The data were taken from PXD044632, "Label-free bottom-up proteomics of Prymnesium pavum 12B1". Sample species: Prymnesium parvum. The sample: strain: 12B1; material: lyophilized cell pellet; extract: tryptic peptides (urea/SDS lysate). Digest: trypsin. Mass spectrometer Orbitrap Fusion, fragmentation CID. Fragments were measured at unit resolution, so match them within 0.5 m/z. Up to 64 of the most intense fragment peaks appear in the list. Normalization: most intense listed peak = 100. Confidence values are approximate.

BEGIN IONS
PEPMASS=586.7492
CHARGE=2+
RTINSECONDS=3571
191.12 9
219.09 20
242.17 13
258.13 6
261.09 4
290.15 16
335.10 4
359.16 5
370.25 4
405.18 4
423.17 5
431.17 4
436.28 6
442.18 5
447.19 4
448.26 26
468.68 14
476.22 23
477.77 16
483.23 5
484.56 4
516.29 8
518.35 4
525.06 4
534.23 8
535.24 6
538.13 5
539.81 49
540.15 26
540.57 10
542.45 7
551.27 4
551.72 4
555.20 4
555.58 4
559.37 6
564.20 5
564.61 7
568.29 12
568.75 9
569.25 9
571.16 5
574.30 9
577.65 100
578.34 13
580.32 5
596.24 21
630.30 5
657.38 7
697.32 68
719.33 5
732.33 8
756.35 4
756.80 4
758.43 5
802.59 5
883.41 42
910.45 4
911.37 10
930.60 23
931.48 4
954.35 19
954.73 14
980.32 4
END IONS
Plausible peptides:
* FAAWTC(cam)TC(cam)R, 0.99
Mods: carbamidomethylation on C6 and carbamidomethylation on C8
Elemental formula: C50H73N15O14S2
Calculated monoisotopic mass: 1171.4903 Da
Mass error: -5.5 ppm
Matched intensity: 52%
Bond coverage: 6 of 8
Protein: Protein kinase domain-containing protein (AB1Y20_020725, A0AB34JY93)
Protein positions: 514-522
Organism: Prymnesium parvum
Observed mass: 1171.484 Da
Order not fixed by the main ion series: F1-A2, C8-R9
Annotation: 191.12: a2; 219.09: b2; 290.15: b3; 335.10: y2; 436.28: y3; 442.18: y6^2; 448.26: a4; 468.68: y7-H2O^2; 476.22: b4; 477.77: y7^2; 559.37: b5-H2O; 577.65: parent-H2O^2; 596.24: y4; 697.32: y5; 719.33: b6-H2O; 883.41: y6; 954.35: y7; 980.32: b8-H2O